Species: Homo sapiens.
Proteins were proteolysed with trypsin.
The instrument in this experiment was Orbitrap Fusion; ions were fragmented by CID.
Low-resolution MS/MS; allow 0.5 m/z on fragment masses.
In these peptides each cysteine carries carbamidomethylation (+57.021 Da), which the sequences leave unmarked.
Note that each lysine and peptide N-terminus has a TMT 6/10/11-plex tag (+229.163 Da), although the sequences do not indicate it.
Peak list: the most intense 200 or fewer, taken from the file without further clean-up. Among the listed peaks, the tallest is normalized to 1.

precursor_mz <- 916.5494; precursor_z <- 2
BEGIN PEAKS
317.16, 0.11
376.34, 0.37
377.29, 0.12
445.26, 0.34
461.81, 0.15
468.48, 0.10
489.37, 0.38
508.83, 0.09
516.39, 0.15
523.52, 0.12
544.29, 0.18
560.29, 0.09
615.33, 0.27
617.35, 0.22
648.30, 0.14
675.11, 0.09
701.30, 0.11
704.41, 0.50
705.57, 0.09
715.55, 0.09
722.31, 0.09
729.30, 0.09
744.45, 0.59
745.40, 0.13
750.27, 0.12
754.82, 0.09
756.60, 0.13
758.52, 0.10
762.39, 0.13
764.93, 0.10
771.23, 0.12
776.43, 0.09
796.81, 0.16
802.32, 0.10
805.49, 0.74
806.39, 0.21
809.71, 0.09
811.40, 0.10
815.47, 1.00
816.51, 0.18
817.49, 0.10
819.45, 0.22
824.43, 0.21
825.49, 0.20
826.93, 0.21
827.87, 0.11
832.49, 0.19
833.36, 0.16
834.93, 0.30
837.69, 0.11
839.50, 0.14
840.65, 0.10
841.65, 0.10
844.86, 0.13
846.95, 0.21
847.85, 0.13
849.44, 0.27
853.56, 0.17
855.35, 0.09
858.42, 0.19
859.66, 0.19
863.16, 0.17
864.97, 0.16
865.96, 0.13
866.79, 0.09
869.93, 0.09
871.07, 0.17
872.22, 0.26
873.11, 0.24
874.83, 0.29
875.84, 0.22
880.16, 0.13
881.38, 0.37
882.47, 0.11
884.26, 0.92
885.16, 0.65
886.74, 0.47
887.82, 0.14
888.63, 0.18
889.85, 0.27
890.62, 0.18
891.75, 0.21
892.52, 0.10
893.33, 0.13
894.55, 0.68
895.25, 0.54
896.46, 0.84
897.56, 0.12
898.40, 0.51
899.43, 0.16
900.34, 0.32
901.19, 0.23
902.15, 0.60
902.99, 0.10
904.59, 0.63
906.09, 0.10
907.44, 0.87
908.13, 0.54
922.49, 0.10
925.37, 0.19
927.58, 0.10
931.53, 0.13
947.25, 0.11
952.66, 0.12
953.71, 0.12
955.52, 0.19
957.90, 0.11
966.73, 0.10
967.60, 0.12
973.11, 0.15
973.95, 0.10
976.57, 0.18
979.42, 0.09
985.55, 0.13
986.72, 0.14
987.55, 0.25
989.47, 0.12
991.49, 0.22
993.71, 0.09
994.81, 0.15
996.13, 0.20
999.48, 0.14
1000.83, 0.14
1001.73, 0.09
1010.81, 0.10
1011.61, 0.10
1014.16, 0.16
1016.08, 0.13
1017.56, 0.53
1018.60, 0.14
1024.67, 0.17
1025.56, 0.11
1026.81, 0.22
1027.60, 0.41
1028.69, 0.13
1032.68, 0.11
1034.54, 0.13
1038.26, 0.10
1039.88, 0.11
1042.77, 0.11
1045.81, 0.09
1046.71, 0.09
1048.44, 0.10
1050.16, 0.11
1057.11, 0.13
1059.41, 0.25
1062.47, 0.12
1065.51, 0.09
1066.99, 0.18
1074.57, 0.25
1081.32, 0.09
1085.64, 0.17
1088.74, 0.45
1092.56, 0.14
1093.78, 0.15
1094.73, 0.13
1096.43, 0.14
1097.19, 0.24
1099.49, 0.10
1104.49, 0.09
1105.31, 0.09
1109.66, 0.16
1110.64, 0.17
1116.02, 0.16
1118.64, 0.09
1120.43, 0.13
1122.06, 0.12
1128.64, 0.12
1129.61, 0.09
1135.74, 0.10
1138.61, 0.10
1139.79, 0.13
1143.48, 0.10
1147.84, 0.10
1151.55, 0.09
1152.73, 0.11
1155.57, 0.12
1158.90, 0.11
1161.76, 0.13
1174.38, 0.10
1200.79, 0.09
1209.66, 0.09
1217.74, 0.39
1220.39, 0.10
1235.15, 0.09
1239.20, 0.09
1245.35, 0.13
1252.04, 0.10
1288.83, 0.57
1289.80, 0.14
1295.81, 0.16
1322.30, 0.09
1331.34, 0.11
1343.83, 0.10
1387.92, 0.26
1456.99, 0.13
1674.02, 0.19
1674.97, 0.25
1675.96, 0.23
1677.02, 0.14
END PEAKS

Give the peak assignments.
317.16 b1, 376.34 y1, 377.29 y1 iso1, 445.26 b2, 489.37 y2, 516.39 a3, 544.29 b3, 615.33 b4, 617.35 y3, 704.41 y4, 705.57 y4 iso1, 744.45 b5, 745.40 b5 iso1, 805.49 y5, 806.39 y5 iso1, 815.47 b6, 816.51 b6 iso1, 907.44 prec-H2O 2+, 1017.56 y7, 1018.60 y7 iso1, 1027.60 b8, 1028.69 b8 iso1, 1088.74 y8, 1110.64 b9-H2O, 1128.64 b9, 1129.61 b9 iso1, 1217.74 y9, 1288.83 y10, 1289.80 y10 iso1, 1343.83 b11, 1387.92 y11

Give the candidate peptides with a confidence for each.
* SQVAEAVLTSQLK, probability 0.98